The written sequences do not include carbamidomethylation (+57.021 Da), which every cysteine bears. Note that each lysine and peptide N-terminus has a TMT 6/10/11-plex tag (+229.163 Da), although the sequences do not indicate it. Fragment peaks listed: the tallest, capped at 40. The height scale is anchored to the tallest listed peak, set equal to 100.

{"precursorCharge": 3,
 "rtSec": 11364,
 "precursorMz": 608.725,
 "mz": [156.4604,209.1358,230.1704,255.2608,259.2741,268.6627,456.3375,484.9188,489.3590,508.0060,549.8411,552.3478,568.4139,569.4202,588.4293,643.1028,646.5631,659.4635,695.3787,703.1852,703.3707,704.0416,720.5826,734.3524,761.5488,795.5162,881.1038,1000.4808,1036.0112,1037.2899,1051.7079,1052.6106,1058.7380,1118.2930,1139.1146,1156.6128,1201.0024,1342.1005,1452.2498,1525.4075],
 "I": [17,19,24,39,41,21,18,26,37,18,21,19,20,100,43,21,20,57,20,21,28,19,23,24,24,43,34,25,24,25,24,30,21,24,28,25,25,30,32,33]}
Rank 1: IIIPEEAGLAVLK - 80%; or LIIPEEAGLAVLK - 20%
Interpreted peaks (best match): b3 (569.4202); y4 (659.4635); y3 (588.4293); b5 (795.5162); y2 (489.3590); b8 (1052.6106); cleaved tag (230.1704); b2 (456.3375)

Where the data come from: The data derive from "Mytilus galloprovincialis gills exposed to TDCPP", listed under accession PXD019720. The sample was obtained from Mytilus galloprovincialis. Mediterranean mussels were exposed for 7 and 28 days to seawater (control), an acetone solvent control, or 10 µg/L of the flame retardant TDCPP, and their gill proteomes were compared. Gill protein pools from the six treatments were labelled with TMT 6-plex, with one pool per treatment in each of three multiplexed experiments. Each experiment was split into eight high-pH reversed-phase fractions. The sample: run type: fraction series; material: gills; mixed conditions: control, solvent control (acetone) and TDCPP 10 µg/L at 7 and 28 days; extract: high pH reversed-phase peptide fraction; fraction: fraction 6. Digestion: trypsin. Instrument: LTQ Orbitrap Elite.